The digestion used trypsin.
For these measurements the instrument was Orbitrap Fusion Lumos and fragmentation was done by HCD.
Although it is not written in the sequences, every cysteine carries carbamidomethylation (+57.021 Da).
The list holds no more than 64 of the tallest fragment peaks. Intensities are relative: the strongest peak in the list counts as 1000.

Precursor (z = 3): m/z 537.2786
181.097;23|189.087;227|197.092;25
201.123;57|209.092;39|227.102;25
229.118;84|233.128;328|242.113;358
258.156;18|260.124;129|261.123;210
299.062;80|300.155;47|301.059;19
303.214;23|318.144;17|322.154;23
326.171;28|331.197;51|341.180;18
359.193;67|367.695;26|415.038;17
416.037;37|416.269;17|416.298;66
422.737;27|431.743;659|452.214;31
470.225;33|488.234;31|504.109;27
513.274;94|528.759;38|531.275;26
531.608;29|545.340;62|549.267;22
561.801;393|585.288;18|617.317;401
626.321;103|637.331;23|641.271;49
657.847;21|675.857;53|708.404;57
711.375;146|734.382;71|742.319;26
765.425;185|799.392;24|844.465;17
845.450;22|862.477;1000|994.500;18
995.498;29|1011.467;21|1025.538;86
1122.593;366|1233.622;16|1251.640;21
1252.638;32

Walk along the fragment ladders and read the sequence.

The precursor, m/z 537.2786 with charge state 3+, has neutral mass 1608.814 Da.

y series, read from the C-terminus, starting from water plus a proton (19.018):
y2 303.214: +284.196 = perhaps K + R (order unknown)
y3 416.298: +113.084 = L/I
y4 545.340: +129.042 = E
y5 708.404: +163.064 = Y
y6 765.425: +57.021 = G
y7 862.477: +97.052 = P
y8 1025.538: +163.061 = Y
y9 1122.593: +97.055 = P
y10 1251.640: +129.047 = E
Gap from the last y ion to MH+: 358.18 = a stretch that the mass alone does not identify

b ions: N-terminus first, starting mass one proton (1.007):
b2 189.087: +188.080 = perhaps G + M, or S + T (order unknown)
b3 260.124: +71.037 = A
b4 359.193: +99.069 = V
b5 488.234: +129.041 = E
b6 585.288: +97.054 = P

From these steps alone: <188.080>AVEPYPGYEL<284.196>. Read L as L or I.

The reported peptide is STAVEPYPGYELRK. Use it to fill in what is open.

ST weighs 188.080, for the gap of 188.080.
RK weighs 284.196, for the gap of 284.196.
The peptide's calculated mass is 1608.815 Da.

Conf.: 0.99
Fragment ions: 303.214 (y2 +RK); 416.298 (y3 +L); 545.340 (y4 +E); 708.404 (y5 +Y); 765.425 (y6 +G); 862.477 (y7 +P); 431.743 (y7^2); 1025.538 (y8 +Y); 513.274 (y8^2); 1122.593 (y9 +P); 561.801 (y9^2); 1251.640 (y10 +E); 626.321 (y10^2); 675.857 (y11^2 +V); 711.375 (y12^2 +A); 189.087 (b2 +ST); 260.124 (b3 +A); 359.193 (b4 +V); 488.234 (b5 +E); 585.288 (b6 +P); 844.465 (y7-H2O); 845.450 (y7-NH3); 422.737 (y7-H2O^2); 1233.622 (y10-H2O); 617.317 (y10-H2O^2); 242.113 (b3-H2O); 341.180 (b4-H2O); 470.225 (b5-H2O); 331.197 (a4); 531.275 (precursor-H2O^3); 531.608 (precursor-NH3^3); 201.123 (internal VE-CO); 209.092 (internal EP-H2O); 227.102 (internal EP); 229.118 (internal VE); 233.128 (internal PY-CO); 261.123 (internal PY); 300.155 (internal AVE); 318.144 (internal YPG); 326.171 (internal VEP); 1252.638 (y10 13C)